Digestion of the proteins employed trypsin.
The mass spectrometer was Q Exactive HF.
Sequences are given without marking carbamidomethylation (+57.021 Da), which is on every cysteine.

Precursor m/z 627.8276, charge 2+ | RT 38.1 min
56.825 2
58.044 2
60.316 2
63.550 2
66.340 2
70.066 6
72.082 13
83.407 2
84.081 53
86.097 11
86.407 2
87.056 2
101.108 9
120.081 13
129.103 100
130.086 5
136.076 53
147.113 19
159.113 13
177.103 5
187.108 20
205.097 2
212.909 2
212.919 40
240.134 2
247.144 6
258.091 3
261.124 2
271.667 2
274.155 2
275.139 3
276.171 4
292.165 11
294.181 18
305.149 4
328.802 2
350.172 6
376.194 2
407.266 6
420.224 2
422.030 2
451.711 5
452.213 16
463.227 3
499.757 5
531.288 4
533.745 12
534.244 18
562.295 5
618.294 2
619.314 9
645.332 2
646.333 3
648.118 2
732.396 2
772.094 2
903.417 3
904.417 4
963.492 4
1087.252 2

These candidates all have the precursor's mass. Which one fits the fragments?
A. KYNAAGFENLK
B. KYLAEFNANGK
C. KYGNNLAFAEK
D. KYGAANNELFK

Answer: D
Number of matched b and y ions: 3 for A, 3 for B, 4 for C and 6 for D.

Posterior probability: 99%
Fragment ions:
m/z 84.08: immonium K-17
m/z 86.10: immonium L/I
m/z 87.06: immonium N
m/z 101.11: a1
m/z 120.08: immonium F
m/z 129.10: y1-18
m/z 130.09: y1-17
m/z 136.08: immonium Y
m/z 147.11: y1
m/z 274.16: b2-18
m/z 275.14: b2-17
m/z 276.17: y2-18
m/z 292.17: b2
m/z 294.18: y2
m/z 407.27: y3
m/z 420.22: b4
m/z 619.31: precursor-17^2
m/z 963.49: y9